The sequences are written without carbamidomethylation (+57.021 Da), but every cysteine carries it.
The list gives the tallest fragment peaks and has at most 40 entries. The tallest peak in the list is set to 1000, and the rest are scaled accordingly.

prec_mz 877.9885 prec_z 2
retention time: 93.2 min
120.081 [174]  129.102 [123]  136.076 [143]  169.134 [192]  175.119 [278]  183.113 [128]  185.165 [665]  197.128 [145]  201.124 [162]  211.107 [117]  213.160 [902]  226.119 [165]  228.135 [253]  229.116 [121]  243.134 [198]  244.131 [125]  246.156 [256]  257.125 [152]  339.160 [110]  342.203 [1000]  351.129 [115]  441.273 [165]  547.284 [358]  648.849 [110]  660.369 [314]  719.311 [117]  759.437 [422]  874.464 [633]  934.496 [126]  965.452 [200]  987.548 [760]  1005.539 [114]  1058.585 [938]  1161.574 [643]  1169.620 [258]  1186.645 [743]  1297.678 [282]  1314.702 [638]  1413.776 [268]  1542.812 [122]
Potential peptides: {"VLEVQQALDVITAEAR": "confident, 99%"}
Mods: none
Formula: C76H131N21O26
Matched intensity: 79%
Measured neutral mass: 1753.962 Da
Order not fixed by the main ion series: V1-L2, T12-E14
What each peak is:
  175.119 y1
  246.156 y2
  547.284 y5
  660.369 y6
  759.437 y7
  874.464 y8
  987.548 y9
  1058.585 y10
  1186.645 y11
  1314.702 y12
  1413.776 y13
  1542.812 y14
  213.160 b2
  342.203 b3
  441.273 b4
  1169.620 y11-NH3
  1297.678 y12-NH3
  648.849 y12-H2O++
  185.165 a2
  201.124 internal EV-CO
  211.107 internal EV-H2O
  228.135 internal VQ
  229.116 internal EV
  243.134 internal LE
  257.125 internal QQ

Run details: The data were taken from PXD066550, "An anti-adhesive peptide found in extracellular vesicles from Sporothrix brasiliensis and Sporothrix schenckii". The sample is from Sporothrix sp. EVs lyophilized, bead-lysed in 8 M urea, reduced (DTT), alkylated (iodoacetamide), trypsin-digested, stage-tip desalted; nanoLC C18 90-min gradient on Orbitrap Exploris 480, DDA with HCD. The protease here was trypsin. Acquisition: HCD on Orbitrap Exploris 480.